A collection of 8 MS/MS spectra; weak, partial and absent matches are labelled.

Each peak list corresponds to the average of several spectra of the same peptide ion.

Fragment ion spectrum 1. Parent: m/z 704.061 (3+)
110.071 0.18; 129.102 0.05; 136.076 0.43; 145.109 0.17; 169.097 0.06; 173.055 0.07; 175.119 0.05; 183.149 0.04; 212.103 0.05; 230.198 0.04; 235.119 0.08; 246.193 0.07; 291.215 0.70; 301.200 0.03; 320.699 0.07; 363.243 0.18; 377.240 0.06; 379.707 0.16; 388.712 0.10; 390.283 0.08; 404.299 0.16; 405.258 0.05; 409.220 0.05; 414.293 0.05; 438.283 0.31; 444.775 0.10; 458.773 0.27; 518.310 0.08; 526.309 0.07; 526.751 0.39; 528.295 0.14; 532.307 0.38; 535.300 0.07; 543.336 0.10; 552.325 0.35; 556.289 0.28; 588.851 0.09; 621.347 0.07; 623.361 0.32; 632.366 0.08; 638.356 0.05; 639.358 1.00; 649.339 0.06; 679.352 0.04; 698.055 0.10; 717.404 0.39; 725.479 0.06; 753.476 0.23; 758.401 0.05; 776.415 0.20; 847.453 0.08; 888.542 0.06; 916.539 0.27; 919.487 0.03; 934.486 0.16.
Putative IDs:
  [+144.1021]-IREPIYFLSAHSNFK[+144.1021] [confident]
Cleavages seen: 13 of 14
Ions assigned: 110.07: Imm-H | 136.08: Imm-Y | 145.11: tag ion | 230.20: a1 | 291.22: y1 | 320.70: b4²⁺ | 377.24: b5²⁺ | 379.71: y5-H2O²⁺ | 388.71: y5²⁺ | 409.22: internal LSAH | 414.29: b2 | 438.28: y2 | 458.77: b6²⁺ | 526.31: b3-NH3 | 532.31: b7²⁺ | 535.30: y3-NH3 | 543.34: b3 | 552.33: y3 | 588.85: b8²⁺ | 621.35: y4-H2O | 623.36: b4-NH3 | 632.37: b9²⁺ | 639.36: y4 | 679.35: y10²⁺ | 698.06: prec-H2O³⁺ | 725.48: a5 | 753.48: b5 | 758.40: y5-H2O | 776.42: y5 | 847.45: y6 | 888.54: a6 | 916.54: b6 | 934.49: y7

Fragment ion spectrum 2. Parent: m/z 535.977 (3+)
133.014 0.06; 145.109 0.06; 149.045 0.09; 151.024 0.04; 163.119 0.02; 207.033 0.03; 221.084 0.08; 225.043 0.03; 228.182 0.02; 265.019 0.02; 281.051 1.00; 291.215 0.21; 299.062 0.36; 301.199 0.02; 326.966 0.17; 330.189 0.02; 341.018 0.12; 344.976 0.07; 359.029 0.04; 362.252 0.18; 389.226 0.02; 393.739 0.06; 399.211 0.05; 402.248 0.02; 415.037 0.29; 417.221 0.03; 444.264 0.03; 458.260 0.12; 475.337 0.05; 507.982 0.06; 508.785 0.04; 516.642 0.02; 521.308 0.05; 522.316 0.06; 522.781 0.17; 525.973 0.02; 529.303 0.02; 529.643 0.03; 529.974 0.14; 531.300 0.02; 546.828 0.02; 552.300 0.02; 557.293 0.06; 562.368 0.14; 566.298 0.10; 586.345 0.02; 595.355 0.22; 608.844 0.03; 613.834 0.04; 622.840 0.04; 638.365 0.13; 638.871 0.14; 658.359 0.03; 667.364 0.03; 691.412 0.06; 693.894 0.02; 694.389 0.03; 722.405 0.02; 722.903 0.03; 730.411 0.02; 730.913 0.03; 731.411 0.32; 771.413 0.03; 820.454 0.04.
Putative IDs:
  [+144.1021]-GQSPK[+144.1021]EESIAK[+144.1021] [confident]
Cleavages seen: 9 of 10
Ions assigned: 145.11: tag ion | 291.22: y1 | 330.19: b2 | 362.25: y2 | 389.23: a3 | 393.74: b5²⁺ | 399.21: b3-H2O | 417.22: b3 | 458.26: b6²⁺ | 475.34: y3 | 522.78: b7²⁺ | 529.97: prec-H2O³⁺ | 546.83: y7²⁺ | 557.29: b8-H2O²⁺ | 562.37: y4 | 566.30: b8²⁺ | 586.35: y8-H2O²⁺ | 595.36: y8²⁺ | 613.83: b9-H2O²⁺ | 622.84: b9²⁺ | 638.87: y9²⁺ | 658.36: b10²⁺ | 691.41: y5 | 693.89: y10-H2O²⁺ | 694.39: y10-NH3²⁺ | 820.45: y6

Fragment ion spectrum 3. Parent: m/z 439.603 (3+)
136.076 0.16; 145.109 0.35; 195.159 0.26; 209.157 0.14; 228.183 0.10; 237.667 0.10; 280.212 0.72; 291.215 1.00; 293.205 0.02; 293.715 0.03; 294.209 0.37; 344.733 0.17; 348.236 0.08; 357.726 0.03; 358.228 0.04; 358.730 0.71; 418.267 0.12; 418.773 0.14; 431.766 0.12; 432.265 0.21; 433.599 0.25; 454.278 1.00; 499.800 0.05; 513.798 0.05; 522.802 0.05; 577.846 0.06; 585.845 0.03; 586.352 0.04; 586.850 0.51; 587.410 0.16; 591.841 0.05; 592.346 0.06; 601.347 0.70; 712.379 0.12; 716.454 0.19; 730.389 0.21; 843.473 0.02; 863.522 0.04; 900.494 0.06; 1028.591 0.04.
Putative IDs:
  [+144.1021]-K[+144.1021]GLEFYK[+144.1021] [confident]
Cleavages seen: 6 of 6
Ions assigned: 136.08: Imm-Y | 145.11: tag ion | 209.16: b1²⁺ | 237.67: b2²⁺ | 291.22: y1 | 294.21: b3²⁺ | 358.73: b4²⁺ | 432.27: b5²⁺ | 433.60: prec-H2O³⁺ | 454.28: y2 | 513.80: b6²⁺ | 587.41: b3 | 601.35: y3 | 712.38: y4-H2O | 716.45: b4 | 730.39: y4 | 843.47: y5 | 863.52: b5 | 900.49: y6

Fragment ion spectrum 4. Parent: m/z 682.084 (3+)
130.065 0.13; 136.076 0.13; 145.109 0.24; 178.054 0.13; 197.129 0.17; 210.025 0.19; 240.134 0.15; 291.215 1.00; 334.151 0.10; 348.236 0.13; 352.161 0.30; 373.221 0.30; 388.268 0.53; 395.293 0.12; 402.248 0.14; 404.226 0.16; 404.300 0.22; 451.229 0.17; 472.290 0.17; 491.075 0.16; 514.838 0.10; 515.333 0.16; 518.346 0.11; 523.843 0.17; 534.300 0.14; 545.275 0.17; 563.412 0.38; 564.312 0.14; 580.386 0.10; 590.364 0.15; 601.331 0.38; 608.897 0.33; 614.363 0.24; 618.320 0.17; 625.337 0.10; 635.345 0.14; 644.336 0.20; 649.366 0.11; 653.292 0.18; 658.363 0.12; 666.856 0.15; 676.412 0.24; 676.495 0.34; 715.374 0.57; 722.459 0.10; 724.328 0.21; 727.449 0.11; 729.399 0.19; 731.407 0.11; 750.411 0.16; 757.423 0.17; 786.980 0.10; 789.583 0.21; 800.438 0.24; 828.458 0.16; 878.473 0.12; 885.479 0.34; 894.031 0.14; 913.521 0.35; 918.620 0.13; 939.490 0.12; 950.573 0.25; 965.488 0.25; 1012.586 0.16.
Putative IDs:
  [+144.1021]-IDVENIGIQELLK[+144.1021]K[+144.1021] [confident]
Cleavages seen: 13 of 13
Ions assigned: 145.11: tag ion | 291.22: y1 | 373.22: b2 | 395.29: y4²⁺ | 472.29: b3 | 514.84: y6-H2O²⁺ | 515.33: y6-NH3²⁺ | 523.84: y6²⁺ | 563.41: y2 | 580.39: y7²⁺ | 601.33: b4 | 608.90: y8²⁺ | 676.41: prec-NH3³⁺ | 676.50: y3 | 715.37: b5 | 722.46: y10²⁺ | 786.98: y11²⁺ | 789.58: y4 | 828.46: b6 | 885.48: b7 | 894.03: y13²⁺ | 918.62: y5

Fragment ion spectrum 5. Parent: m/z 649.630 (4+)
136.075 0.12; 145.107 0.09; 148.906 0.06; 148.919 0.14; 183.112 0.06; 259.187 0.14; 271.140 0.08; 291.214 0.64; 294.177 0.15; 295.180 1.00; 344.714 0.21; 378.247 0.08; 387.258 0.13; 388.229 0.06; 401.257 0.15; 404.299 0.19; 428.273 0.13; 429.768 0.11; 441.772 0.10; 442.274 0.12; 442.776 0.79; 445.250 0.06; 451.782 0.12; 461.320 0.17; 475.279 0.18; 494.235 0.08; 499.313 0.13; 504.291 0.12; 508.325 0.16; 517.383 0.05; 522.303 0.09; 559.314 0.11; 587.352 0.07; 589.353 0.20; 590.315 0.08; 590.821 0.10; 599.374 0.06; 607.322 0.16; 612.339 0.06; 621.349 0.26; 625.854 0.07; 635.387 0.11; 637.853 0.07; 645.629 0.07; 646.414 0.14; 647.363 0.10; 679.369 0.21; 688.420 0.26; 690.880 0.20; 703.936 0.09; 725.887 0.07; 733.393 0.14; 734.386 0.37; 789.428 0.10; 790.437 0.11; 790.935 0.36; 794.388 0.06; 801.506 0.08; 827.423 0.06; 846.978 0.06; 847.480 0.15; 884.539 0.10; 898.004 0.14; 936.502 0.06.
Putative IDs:
  [+144.1021]-K[+144.1021]GDVLTLLSSINK[+144.1021]DWW[+15.9949]K[+144.1021] [possible]
  [+144.1021]-K[+144.1021]GDVLTLLSSINK[+144.1021]DW[+15.9949]WK[+144.1021] [possible]
Ions assigned (first sequence): 145.11: tag ion | 291.21: y1 | 295.18: b3²⁺ | 344.71: b4²⁺ | 388.23: internal K[+144.1021]D | 401.26: b5²⁺ | 442.78: b6-H2O²⁺ | 451.78: b6²⁺ | 475.28: y2-H2O | 499.31: b7-H2O²⁺ | 508.33: b7²⁺ | 589.35: b3 | 590.82: y6²⁺ | 599.37: b9-H2O²⁺ | 647.36: y7²⁺ | 679.37: y3 | 688.42: b4 | 690.88: y8²⁺ | 725.89: y9-NH3²⁺ | 734.39: y9²⁺ | 790.94: y10²⁺ | 794.39: y4 | 801.51: b5 | 847.48: y11²⁺ | 884.54: b6-H2O | 898.00: y12²⁺

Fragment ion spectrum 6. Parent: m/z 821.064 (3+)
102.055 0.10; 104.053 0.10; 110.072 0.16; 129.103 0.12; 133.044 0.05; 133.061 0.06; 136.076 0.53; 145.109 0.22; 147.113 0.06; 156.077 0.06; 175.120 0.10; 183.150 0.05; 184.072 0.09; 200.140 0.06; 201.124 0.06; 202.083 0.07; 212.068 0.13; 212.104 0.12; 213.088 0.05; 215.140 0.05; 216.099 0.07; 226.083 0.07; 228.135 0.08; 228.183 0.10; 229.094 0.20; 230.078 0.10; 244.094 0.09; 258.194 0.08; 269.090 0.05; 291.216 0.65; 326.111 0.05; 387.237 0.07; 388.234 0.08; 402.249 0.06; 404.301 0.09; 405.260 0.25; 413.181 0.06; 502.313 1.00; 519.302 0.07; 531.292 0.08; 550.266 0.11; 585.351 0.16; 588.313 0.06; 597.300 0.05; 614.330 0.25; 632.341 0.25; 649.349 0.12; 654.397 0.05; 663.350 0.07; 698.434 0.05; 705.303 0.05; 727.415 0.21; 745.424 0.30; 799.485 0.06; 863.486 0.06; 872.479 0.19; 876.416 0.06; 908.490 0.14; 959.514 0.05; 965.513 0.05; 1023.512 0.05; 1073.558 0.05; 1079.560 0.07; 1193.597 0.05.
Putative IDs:
  [+144.1021]-IESGTLYGNNMNC[+57.0215]TLM[+15.9949]PNK[+144.1021] [confident]
Cleavages seen: 15 of 18
Ions assigned: 102.06: Imm-E | 104.05: Imm-M | 133.04: Imm-C(cam) | 136.08: Imm-Y | 145.11: tag ion | 212.10: internal PN | 215.14: internal TL | 229.09: internal NN | 258.19: b1 | 291.22: y1 | 387.24: b2 | 388.23: y2-NH3 | 405.26: y2 | 502.31: y3 | 531.29: b4 | 585.35: y4-CH4SO | 614.33: b5-H2O | 632.34: b5 | 649.35: y4 | 698.43: y5-CH4SO | 727.42: b6-H2O | 745.42: b6 | 799.49: y6-CH4SO | 863.49: y6 | 908.49: b7 | 959.51: y7-CH4SO | 965.51: b8 | 1023.51: y7 | 1073.56: y8-CH4SO | 1079.56: b9 | 1193.60: b10

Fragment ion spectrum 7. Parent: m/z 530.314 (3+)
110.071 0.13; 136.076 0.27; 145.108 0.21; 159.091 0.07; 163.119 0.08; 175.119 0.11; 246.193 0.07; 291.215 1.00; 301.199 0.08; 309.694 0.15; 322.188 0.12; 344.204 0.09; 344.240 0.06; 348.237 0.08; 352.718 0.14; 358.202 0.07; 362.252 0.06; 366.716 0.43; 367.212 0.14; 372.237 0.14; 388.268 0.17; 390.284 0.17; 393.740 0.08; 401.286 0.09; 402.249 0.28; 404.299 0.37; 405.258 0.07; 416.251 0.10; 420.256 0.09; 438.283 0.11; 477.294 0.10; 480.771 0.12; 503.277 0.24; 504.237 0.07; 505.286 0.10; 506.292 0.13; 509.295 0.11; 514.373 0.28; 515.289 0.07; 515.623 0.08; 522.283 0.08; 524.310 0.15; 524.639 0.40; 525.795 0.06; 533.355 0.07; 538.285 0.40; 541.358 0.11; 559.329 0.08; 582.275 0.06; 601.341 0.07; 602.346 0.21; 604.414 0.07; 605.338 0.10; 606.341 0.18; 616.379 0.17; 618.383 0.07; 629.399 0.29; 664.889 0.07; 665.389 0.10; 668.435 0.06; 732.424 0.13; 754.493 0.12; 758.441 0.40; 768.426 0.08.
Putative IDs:
  [+144.1021]-K[+144.1021]SNNVEDLLLR [confident]
Cleavages seen: 7 of 10
Ions assigned: 145.11: tag ion | 175.12: y1 | 309.69: b3²⁺ | 358.20: b4-NH3²⁺ | 366.72: b4²⁺ | 367.21: b4²⁺ M+1 | 401.29: y3 | 416.25: b5²⁺ | 420.26: y7-H2O²⁺ | 480.77: b6²⁺ | 514.37: y4 | 524.31: prec-H2O³⁺ | 524.64: prec-NH3³⁺ | 538.29: b7²⁺ | 618.38: b3 | 629.40: y5 | 732.42: b4 | 758.44: y6

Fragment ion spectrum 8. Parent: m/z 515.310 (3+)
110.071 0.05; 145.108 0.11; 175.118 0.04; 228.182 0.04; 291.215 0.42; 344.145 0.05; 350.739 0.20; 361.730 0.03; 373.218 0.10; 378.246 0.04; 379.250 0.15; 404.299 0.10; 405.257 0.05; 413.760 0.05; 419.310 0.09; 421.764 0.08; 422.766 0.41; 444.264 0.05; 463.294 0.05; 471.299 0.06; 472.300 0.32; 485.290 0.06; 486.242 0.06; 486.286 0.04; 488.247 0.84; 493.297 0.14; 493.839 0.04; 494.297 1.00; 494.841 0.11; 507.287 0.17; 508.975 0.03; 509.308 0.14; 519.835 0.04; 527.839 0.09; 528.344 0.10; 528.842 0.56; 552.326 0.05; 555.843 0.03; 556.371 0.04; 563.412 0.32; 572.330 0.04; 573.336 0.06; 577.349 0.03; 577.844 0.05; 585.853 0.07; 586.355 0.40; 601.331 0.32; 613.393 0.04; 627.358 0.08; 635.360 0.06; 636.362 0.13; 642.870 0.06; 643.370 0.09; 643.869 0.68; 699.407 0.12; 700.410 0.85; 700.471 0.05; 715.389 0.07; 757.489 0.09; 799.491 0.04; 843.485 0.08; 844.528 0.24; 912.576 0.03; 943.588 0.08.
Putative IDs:
  [+144.1021]-IDDIVSGHK[+144.1021]K[+144.1021] [confident]
Cleavages seen: 9 of 9
Ions assigned: 110.07: Imm-H | 145.11: tag ion | 291.22: y1 | 344.15: internal DDI | 350.74: y3²⁺ | 373.22: b2 | 379.25: y4²⁺ | 413.76: y5-H2O²⁺ | 422.77: y5²⁺ | 463.29: y6-H2O²⁺ | 472.30: y6²⁺ | 488.25: b3 | 509.31: prec-H2O³⁺ | 519.84: y7-H2O²⁺ | 528.84: y7²⁺ | 563.41: y2 | 573.34: a4 | 577.35: y8-H2O²⁺ | 577.84: y8-NH3²⁺ | 586.36: y8²⁺ | 601.33: b4 | 627.36: b9²⁺ | 635.36: y9-NH3²⁺ | 643.87: y9²⁺ | 700.47: y3 | 757.49: y4 | 844.53: y5 | 943.59: y6

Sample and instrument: The sample material stems from Plasmodium falciparum. Precursors were fragmented using HCD.